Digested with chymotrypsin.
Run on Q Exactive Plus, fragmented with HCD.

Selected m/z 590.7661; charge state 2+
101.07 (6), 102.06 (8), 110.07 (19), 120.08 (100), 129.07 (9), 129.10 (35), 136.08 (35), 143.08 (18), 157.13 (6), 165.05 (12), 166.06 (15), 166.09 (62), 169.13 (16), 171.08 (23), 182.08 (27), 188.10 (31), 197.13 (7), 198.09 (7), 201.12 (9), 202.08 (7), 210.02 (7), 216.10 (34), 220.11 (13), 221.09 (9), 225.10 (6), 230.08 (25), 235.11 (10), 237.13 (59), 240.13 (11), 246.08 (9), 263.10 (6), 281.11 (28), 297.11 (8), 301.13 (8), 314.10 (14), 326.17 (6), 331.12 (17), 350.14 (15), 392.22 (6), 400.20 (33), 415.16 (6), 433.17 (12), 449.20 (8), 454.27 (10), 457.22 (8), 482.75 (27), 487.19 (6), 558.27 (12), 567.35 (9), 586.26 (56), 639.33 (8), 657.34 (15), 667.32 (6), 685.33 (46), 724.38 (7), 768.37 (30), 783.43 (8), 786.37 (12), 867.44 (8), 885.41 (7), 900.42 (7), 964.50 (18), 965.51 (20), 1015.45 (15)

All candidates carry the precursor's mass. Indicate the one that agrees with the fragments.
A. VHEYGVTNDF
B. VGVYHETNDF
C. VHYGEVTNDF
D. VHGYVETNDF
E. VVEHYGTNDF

Final answer: C, VHYGEVTNDF. Matching b and y ions: 8 for A, 6 for B, 10 for C, 8 for D and 6 for E.

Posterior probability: 0.99
Fragment annotation: 102.06 imm. E | 110.07 imm. H | 120.08 imm. F | 136.08 imm. Y | 166.09 y1 | 188.10 int(TN-CO) | 198.09 int(TN-H2O) | 201.12 int(VT) | 202.08 int(ND-CO) | 216.10 int(TN) | 221.09 int(YG) | 230.08 int(ND) | 237.13 b2 | 263.10 y2-H2O | 281.11 y2 | 301.13 int(HY) | 331.12 int(TND) | 350.14 int(YGE) | 400.20 b3 | 449.20 int(YGEV) | 457.22 b4 | 487.19 int(HYGE) | 558.27 a5 | 586.26 b5 | 657.34 a6 | 667.32 b6-H2O | 685.33 b6 | 768.37 b7-H2O | 786.37 b7 | 900.42 b8 | 1015.45 b9